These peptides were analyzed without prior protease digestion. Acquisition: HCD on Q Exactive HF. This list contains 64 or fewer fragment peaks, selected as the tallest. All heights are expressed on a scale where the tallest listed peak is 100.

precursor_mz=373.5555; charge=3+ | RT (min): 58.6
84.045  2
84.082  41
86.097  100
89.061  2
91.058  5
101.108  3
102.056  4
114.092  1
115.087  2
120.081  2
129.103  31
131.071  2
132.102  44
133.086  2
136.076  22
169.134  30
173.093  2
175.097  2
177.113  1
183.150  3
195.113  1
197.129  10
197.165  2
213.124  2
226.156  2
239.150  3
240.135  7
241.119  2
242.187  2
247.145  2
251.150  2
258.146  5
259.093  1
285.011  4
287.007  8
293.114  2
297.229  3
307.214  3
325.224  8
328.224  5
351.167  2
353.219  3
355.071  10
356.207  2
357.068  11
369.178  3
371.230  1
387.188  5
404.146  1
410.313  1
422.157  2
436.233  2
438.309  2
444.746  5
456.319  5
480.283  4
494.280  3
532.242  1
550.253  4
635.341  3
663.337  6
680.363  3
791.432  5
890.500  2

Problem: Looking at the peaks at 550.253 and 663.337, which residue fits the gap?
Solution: The gap equals 113.084 and corresponds to leucine or isoleucine (L/I), which has a residue mass of 113.084.

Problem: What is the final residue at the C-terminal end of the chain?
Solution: Leucine or isoleucine [L/I].

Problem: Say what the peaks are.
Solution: 132.10 [y1 +L], 328.22 [y3 +PV], 456.32 [y4 +K], 258.15 [b2 +KE], 387.19 [b3 +E], 550.25 [b4 +Y], 663.34 [b5 +L], 791.43 [b6 +K], 444.75 [b7++ +P], 494.28 [b8++ +V], 114.09 [y1-H2O], 438.31 [y4-H2O], 240.14 [b2-H2O], 241.12 [b2-NH3], 369.18 [b3-H2O], 532.24 [b4-H2O], 436.23 [b7-NH3++], 101.11 [a1], 635.34 [a5], 169.13 [int. PV-CO], 197.13 [int. PV], 226.16 [int. KP], 242.19 [int. LK], 259.09 [int. EE], 293.11 [int. EY], 325.22 [int. KPV], 404.15 [int. EEY-H2O], 422.16 [int. EEY], 84.05 [imm(E-H2O)], 84.08 [imm(K-NH3)], 86.10 [imm(L/I)], 102.06 [imm(E)], 136.08 [imm(Y)]

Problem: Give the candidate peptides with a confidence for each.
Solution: KEEYLKPVL
Posterior probability: 0.99